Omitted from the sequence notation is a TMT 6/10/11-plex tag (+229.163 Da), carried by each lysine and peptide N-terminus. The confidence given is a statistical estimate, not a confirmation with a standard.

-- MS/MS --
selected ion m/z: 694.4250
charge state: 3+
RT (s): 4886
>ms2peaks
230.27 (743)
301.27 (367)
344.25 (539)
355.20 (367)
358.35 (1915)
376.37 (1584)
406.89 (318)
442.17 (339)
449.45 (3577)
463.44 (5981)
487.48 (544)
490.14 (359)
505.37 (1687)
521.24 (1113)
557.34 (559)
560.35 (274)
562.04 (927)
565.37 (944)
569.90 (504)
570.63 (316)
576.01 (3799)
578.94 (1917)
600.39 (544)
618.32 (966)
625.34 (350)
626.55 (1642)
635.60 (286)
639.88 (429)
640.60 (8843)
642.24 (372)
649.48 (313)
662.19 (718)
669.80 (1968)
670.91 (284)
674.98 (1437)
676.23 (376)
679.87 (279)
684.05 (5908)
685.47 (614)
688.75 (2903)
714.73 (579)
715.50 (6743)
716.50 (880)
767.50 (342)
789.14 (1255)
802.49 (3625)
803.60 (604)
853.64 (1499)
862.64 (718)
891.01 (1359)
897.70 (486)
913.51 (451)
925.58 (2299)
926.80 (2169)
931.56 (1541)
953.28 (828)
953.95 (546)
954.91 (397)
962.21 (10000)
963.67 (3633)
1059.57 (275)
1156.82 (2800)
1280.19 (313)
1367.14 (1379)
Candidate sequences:
  AGKPLPQESPIEK, 0.99
Precursor error: +1.5 ppm; Explained intensity: 60%; Backbone bonds with an ion: 10 of 12; Source protein: Amine oxidase [copper-containing] 3 (Aoc3, O70423); Location: 611-623; Observed mass: 2080.253 Da; Termini: one end was not made by the enzyme
Peak annotations:
b1: 301.27
y1: 376.37
b4 2+: 406.89
b5 2+: 463.44
y2: 505.37
b7 2+: 576.01
y8 2+: 578.94
y3-H2O: 600.39
y3: 618.32
y9-H2O 2+: 626.55
y9 2+: 635.60
b8 2+: 640.60
b9-H2O 2+ or y10-H2O 2+: 674.98
y10 2+ or b9 2+: 684.05
precursor-H2O 3+: 688.75
y4 or b3: 715.50
b11 2+: 789.14
y5: 802.49
y5 isotope: 803.60
b12 2+ or y11-H2O 2+: 853.64
y11 2+: 862.64
y12 2+: 891.01
a5: 897.70
b5: 925.58
y6: 931.56
y7: 1059.57
y8: 1156.82

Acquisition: Organism of origin: Mus musculus. The proteins were cleaved with trypsin. The instrument in this experiment was Orbitrap Fusion Lumos; ions were fragmented by CID. Fragment masses are of low resolution, good to about 0.5 m/z.